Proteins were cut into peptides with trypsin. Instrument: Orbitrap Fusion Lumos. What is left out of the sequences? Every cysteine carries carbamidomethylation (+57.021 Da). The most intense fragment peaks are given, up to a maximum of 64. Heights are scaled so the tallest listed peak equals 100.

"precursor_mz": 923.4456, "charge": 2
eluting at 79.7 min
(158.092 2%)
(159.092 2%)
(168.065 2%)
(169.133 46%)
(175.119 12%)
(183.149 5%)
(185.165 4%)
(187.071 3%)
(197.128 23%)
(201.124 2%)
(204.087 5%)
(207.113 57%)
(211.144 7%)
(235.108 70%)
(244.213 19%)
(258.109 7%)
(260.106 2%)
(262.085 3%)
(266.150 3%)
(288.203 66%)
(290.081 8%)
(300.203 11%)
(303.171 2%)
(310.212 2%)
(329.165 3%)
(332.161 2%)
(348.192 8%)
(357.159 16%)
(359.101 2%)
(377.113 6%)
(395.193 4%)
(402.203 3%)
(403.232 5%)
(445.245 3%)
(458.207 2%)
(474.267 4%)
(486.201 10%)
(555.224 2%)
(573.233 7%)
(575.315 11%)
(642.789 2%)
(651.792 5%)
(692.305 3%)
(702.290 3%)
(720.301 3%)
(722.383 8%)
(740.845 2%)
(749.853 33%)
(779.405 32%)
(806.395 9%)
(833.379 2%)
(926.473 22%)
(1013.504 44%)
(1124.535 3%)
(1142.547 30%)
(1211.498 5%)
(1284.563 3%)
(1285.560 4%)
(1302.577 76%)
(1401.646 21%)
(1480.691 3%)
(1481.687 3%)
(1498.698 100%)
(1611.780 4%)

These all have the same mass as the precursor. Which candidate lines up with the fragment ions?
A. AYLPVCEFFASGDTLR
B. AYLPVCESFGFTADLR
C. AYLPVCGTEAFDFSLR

Selected: B, AYLPVCESFGFTADLR. The number of matched b and y ions is 15 for A, 21 for B and 13 for C.

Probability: 0.99
Marked peaks: 1498.70 (y13), 1302.58 (y11), 235.11 (b2), 288.20 (y2), 207.11 (a2), 169.13 (int. PV-CO), 1013.50 (y9), 749.85 (y13 2+), 779.41 (y7), 1142.55 (y10), 197.13 (int. PV), 926.47 (y8), 1401.65 (y12), 357.16 (int. PVC), 175.12 (y1), 575.32 (y5), 486.20 (int. PVCE), 806.40 (y14 2+), 722.38 (y6), 290.08 (int. CE), 348.19 (b3), 573.23 (int. PVCES), 211.14 (int. LP), 377.11 (int. CES), 183.15 (int. LP-CO), 403.23 (y3), 651.79 (y11 2+), 474.27 (y4), 1285.56 (y11-NH3), 1611.78 (y14), 1284.56 (y11-H2O), 1481.69 (y13-H2O 13C), 445.25 (b4), 1480.69 (y13-H2O), 1124.54 (y10-H2O), 720.30 (int. PVCESF), 187.07 (int. AD), 262.09 (int. CE-CO), 740.85 (y13-H2O 2+), 359.10 (int. CES-H2O), 260.11 (int. VC), 833.38 (b7), 310.21 (int. LPV), 158.09 (y1-NH3), 642.79 (y11-H2O 2+)